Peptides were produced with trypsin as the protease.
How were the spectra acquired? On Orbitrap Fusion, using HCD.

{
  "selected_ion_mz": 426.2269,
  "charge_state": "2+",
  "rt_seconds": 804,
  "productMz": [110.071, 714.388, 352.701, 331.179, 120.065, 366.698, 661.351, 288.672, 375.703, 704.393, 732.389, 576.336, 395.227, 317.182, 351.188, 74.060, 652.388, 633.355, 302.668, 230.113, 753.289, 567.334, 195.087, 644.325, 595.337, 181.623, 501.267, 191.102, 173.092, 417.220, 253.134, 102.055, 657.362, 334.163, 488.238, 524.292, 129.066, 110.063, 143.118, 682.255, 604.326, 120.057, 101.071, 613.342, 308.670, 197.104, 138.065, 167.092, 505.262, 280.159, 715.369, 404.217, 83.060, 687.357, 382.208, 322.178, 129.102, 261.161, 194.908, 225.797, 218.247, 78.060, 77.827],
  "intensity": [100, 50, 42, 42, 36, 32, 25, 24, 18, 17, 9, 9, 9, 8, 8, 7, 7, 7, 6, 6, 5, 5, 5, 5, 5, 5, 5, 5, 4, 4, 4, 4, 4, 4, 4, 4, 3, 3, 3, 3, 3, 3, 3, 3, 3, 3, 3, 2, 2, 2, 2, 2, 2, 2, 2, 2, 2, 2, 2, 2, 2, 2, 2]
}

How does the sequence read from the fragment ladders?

For the precursor at m/z 426.2269 in charge state 2+, the neutral mass is 850.439 Da.

Take water plus a proton (19.018) as the start and read the y series from the C-terminus:
y1 120.065: +101.047 = T
y2 191.102: +71.037 = A
y? 404.217: +213.115 = a gap, perhaps G + R, or N + V
y? 501.267: +97.050 = P
y? 657.362: +156.095 = R
y? 714.388: +57.026 = G
Last y -> MH+ (whole peptide): 137.06 = H

With a proton (1.007) as the starting point, the b ladder from the N-terminus reads:
b2 195.087: +194.080 = a gap, perhaps G + H
b3 351.188: +156.101 = R
b5 505.262: +154.074 = a gap, perhaps G + P
b6 604.326: +99.064 = V
b7 661.351: +57.025 = G
b8 732.389: +71.038 = A
The whole peptide (MH+ - H2O) lies 101.05 above the last b ion, matching T

Across the two ladders, b 505.262 to the complement of y 404.217: 57.03 = G

Calculated mass 850.441 Da; matched peptide HGRPGVGAT.

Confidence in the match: almost certain
Ions assigned: 120.065 -> y1, 191.102 -> y2, 404.217 -> y5, 501.267 -> y6, 657.362 -> y7, 714.388 -> y8, 195.087 -> b2, 351.188 -> b3, 505.262 -> b5, 253.134 -> b5^2+, 604.326 -> b6, 302.668 -> b6^2+, 661.351 -> b7, 331.179 -> b7^2+, 732.389 -> b8, 366.698 -> b8^2+, 102.055 -> y1-18, 173.092 -> y2-18, 230.113 -> y3-18, 334.163 -> b3-17, 488.238 -> b5-17, 644.325 -> b7-17, 322.178 -> b7-18^2+, 715.369 -> b8-17, 167.092 -> a2, 576.336 -> a6, 633.355 -> a7, 704.393 -> a8, 417.220 -> precursor-18^2+, 101.071 -> int(GA-28), 129.066 -> int(GA), 382.208 -> int(PGVGA), 74.060 -> immonium T, 110.071 -> immonium H